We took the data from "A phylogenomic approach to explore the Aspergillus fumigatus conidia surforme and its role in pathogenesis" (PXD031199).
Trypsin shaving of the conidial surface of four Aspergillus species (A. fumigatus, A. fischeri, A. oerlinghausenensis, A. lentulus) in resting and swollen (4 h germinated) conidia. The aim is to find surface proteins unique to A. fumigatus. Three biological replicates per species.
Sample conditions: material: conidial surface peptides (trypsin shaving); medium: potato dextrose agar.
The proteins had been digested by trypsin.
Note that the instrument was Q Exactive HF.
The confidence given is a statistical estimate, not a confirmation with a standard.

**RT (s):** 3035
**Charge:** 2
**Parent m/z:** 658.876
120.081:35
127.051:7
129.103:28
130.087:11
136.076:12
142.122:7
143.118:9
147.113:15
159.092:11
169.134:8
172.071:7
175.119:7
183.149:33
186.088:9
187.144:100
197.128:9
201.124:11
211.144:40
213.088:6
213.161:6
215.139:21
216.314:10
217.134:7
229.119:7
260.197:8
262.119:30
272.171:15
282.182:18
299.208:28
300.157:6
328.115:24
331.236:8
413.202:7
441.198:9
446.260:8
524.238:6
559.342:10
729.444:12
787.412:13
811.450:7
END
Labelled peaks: 129.103 = y1-H2O | 130.087 = y1-NH3 | 147.113 = y1 | 187.144 = a2 | 197.128 = b2-H2O | 215.139 = b2 | 260.197 = y2 | 300.157 = internal-LDA | 331.236 = y3 | 446.260 = y4 | 559.342 = y5 | 729.444 = y7
First choice: TITSNAAVLDALK
Assignment confidence: high, 99%
Mods: none; Molecular formula: C57H101N15O20; Backbone bonds with an ion: 7 of 12; Neutral mass: 1315.737 Da